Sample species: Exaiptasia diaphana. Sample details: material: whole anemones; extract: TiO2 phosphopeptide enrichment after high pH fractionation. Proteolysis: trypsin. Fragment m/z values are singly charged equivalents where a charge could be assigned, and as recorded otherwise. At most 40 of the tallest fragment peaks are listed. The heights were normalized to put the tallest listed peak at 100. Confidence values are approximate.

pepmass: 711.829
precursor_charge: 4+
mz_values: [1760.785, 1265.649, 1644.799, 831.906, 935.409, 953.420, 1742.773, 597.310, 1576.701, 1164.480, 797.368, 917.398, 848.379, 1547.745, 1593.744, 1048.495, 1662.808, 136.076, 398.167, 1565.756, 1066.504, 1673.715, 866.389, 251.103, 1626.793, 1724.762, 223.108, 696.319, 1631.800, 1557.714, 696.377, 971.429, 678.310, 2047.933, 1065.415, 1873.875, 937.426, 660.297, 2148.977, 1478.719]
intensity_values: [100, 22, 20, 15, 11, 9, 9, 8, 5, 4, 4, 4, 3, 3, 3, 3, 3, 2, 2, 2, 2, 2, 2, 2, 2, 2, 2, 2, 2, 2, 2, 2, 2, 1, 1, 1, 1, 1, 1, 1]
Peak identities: immonium Y (136.076) | a2 (223.108) | b2 (251.103) | y5 (597.310) | b7-H2O (678.310) | b7 (696.319) | y6 (696.377) | b8 (797.368) | y16-H3PO4²⁺ (831.906) | b9-H2O (866.389) | b10-H2O (953.420) | b10 (971.429) | b11-H2O (1066.504) | y11 (1265.649) | y14-H3PO4 (1478.719) | y15-H3PO4 (1565.756) | y14 (1576.701) | y16-H3PO4 (1662.808) | y16-H2O (1742.773) | y16 (1760.785) | y17 (1873.875) | y19 (2047.933) | y20 (2148.977)
First choice: YSSTGSLTSSLPSGSS(+79.97)PPTHHVPTSHR
How sure: medium
Could also be: YSSTGSLTSSLPSGS(+79.97)SPPTHHVPTSHR, very low